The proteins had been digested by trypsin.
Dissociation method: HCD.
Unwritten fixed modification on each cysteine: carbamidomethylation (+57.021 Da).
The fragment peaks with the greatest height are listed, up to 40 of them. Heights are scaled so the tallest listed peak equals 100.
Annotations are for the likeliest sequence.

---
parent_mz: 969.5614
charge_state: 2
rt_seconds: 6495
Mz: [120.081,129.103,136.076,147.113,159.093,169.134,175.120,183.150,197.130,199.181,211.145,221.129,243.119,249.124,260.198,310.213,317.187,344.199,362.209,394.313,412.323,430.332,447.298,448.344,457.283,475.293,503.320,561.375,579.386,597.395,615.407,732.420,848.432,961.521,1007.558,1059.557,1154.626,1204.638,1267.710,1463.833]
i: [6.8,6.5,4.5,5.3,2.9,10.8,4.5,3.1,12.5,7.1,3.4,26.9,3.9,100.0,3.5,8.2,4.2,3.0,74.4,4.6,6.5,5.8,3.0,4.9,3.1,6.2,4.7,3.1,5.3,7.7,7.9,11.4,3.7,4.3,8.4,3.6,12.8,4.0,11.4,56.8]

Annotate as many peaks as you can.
{"immonium F": 120.081, "y1-H2O": 129.103, "immonium Y": 136.076, "y1": 147.113, "int PV-CO": 169.134, "int IP-CO": 183.150, "int PV": 197.130, "int IP": 211.145, "a2": 221.129, "b2": 249.124, "y2": 260.198, "int IPV": 310.213, "b3-H2O": 344.199, "b3": 362.209, "a4": 447.298, "b4-H2O": 457.283, "b4": 475.293, "y5": 503.320, "y13^2": 732.420, "y9": 1007.558, "y10": 1154.626, "y11": 1267.710, "y13": 1463.833}

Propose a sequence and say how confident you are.
TFLIPVLFNNYITAALK
Confidence: 0.99